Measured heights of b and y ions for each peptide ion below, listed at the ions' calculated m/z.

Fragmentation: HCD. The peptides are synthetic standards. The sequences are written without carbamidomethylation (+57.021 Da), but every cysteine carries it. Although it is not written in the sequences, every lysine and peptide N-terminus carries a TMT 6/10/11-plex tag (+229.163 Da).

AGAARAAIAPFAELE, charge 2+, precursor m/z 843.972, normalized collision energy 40
148.0604 21 y1
261.1445 26 y2
301.2073 14 b1
358.2288 5 b2
390.1871 1 y3
399.7428 23 b7^2
429.2659 11 b3
456.2849 22 b8^2
491.8034 49 b9^2
500.3030 7 b4
540.3298 58 b10^2
594.3246 2 y11^2
613.8640 100 b11^2
649.3826 77 b12^2
656.4041 5 b5
665.3617 1 y13^2
705.3454 4 y6
713.9039 86 b13^2
727.4412 4 b6
776.3825 2 y7
798.4783 10 b7
911.5624 13 b8
982.5995 25 b9
1079.6523 1 b10
1226.7207 6 b11
1297.7578 3 b12
1386.7375 5 y14
1426.8004 6 b13

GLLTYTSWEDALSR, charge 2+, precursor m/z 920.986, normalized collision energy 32
175.1190 24 y1
262.1510 5 y2
287.1917 17 b1
375.2350 3 y3
400.2757 44 b2
446.2722 100 y4
513.3598 42 b3
561.2991 20 y5
614.4075 32 b4
690.3417 4 y6
777.4708 20 b5
876.4210 7 y7
878.5185 21 b6
963.4531 13 y8
965.5505 20 b7
1064.5007 20 y9
1151.6299 7 b8
1227.5641 20 y10
1280.6724 13 b9
1328.6117 32 y11
1395.6993 42 b10
1441.6958 22 y12
1466.7365 9 b11
1554.7799 5 y13
1579.8206 4 b12
1666.8525 7 b13

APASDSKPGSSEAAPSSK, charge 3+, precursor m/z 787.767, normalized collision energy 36
301.2073 97 b1
324.1999 5 y4^2
376.2757 14 y1
398.2601 2 b2
463.3078 12 y2
469.2972 5 b3
550.3398 8 y3
556.3292 4 b4
558.3267 44 b7^2
623.8275 6 y11^2
635.3638 3 b9^2
647.3926 100 y4
671.3562 42 b5
678.8798 9 b10^2
718.4297 24 y5
722.3958 8 b11^2
758.3882 4 b6
786.9171 27 b12^2
789.4668 19 y6
802.4564 8 y12^2
822.4357 30 b13^2
845.9724 48 y13^2
857.9542 35 b14^2
903.4859 3 y14^2
918.5094 5 y7
947.0019 4 y15^2
982.5204 2 y16^2
1005.5414 6 y8
1031.0469 52 y17^2
1092.5735 3 y9
1149.5948 2 y10
1246.6477 23 y11

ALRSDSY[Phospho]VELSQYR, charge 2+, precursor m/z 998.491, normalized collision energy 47
175.1190 93 y1
301.2073 100 b1
338.1823 27 y2
414.2914 39 b2
466.2408 10 y3
551.7602 11 b7^2
553.2729 16 y4
570.3925 15 b3
601.2944 8 b8^2
657.4245 8 b4
665.8157 6 b9^2
666.3569 22 y5
772.4515 24 b5

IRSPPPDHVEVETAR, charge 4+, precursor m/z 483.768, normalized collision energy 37
175.1190 6 y1
246.1561 1 y2
250.1813 4 b2^2
293.6974 3 b3^2
342.2237 2 b4^2
347.2037 7 y3
377.2154 12 b8^3
390.7501 5 b5^2
410.2382 1 b9^3
439.2765 2 b6^2
453.2524 4 b10^3
470.7460 1 y8^2
476.2463 9 y4
496.7899 100 b7^2
565.3194 22 b8^2
575.3148 16 y5
586.3874 1 b3
614.8536 1 b9^2
625.3122 2 y11^2
679.3749 1 b10^2
704.3574 24 y6
803.4258 6 y7
992.5726 3 b7